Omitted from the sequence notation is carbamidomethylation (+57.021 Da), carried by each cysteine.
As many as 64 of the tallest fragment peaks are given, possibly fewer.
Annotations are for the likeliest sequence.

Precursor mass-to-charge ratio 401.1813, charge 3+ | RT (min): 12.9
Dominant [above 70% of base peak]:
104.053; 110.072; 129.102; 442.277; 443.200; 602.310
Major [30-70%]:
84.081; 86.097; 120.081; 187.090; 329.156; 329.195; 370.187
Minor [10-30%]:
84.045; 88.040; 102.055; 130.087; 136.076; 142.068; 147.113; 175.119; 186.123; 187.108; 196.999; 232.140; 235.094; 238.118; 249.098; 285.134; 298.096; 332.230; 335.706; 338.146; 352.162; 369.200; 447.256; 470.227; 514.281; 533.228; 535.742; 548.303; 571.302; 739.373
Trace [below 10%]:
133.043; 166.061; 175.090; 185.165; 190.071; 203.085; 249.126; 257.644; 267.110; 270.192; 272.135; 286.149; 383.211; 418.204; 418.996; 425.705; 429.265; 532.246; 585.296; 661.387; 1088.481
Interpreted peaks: {"175.119": "y1", "232.140": "y2", "442.277": "y4", "602.310": "y5", "739.373": "y6", "370.187": "y6++", "470.227": "y8++", "535.742": "y9++", "425.705": "y7-H2O++", "235.094": "a2", "338.146": "internal-AEH", "84.045": "imm E-H2O", "86.097": "imm L/I", "102.055": "imm E", "104.053": "imm M", "110.072": "imm H", "133.043": "imm C(cam)"}
Sequences that fit: {"MMAEHCPLGR": "confident"}
Backbone bonds with an ion: 7 of 9
Observed mass: 1200.522 Da
Residues whose order the peaks leave open: A3-E4, P7-L8

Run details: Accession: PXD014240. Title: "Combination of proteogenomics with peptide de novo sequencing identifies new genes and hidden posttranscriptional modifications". The sample was prepared from Sordaria macrospora. Experimental condition: strain: R19027 (wild type); genotype: wild type; genome: PRJNA391581; material: mycelium; time: 7 days; medium: BMM liquid medium; method: trypsin digestion, pH 8. Protease for the digest: trypsin.